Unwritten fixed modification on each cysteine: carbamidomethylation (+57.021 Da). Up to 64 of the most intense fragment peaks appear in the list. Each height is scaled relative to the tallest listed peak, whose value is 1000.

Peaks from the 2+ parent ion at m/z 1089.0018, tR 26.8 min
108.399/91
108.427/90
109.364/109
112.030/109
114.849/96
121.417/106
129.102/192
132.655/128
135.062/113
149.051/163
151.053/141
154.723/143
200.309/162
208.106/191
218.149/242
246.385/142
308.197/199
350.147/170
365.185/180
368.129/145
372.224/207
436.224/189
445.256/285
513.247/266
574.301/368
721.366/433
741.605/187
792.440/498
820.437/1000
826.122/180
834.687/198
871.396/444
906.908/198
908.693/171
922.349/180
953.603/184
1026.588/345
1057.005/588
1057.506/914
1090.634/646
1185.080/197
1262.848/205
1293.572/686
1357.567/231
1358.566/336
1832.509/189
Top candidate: PPLHEFVPHDEEGQEAM(ox)AK, probability 0.90
Elemental formula: C95H141N25O32S | Theoretical neutral mass: 2175.9895 Da | Precursor error: -0.2 ppm | Share of listed intensity explained: 62% | Bond coverage: 8 of 18 | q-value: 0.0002 | Cleavage: one end was not made by the enzyme
Fragment assignments:
218.15 → y2
365.19 → y3
436.22 → y4
1357.57 → y12
308.20 → b3
445.26 → b4
574.30 → b5
721.37 → b6
820.44 → b7
871.40 → b15++
906.91 → b16++
129.10 → y1-H2O
372.22 → y4-CH4SO
1293.57 → y12-CH4SO
792.44 → a7
1057.01 → parent-CH4SO++
350.15 → int. PHD
513.25 → int. HEFV
1057.51 → parent-CH4SO++ M+1
1358.57 → y12 M+1

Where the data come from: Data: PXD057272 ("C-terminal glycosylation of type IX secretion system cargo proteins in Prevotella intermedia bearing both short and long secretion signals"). Sampled organism(s): Prevotella intermedia ATCC 25611 = DSM 20706. Recorded for this sample: strain: ATCC 25611; medium: brain-heart infusion and tryptic soy broth with hemin, vitamin K and cysteine; time: 24 h growth. Enzyme used for proteolysis: trypsin. The instrument was Orbitrap Fusion Lumos.